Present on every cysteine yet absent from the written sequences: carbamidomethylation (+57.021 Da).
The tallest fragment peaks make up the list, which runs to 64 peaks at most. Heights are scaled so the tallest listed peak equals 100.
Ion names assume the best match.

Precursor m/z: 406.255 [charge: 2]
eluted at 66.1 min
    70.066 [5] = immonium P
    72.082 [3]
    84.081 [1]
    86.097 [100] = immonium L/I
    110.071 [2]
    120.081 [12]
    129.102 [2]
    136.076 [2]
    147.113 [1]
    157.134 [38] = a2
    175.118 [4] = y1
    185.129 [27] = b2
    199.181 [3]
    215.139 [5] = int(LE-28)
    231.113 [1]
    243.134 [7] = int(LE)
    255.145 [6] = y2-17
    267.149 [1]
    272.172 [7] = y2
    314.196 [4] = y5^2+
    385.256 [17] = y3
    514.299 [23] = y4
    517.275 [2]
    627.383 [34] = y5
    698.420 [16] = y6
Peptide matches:
  LALELPR (confidence 0.99)
Calculated mass: 810.4963 Da; Bonds covered: 6 of 6; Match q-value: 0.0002; Protein: HAD family hydrolase (EHO51_05485, A0A3G8M4J1); Location: 429-435; Observed mass: 810.495 Da

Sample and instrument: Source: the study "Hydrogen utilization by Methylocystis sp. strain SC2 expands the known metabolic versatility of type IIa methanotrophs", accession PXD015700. Species sampled: Methylocystis hydrogenophila. Sample conditions: strain: SC2; material: cells. Protein digestion was performed with trypsin. The measurements were made on Q Exactive.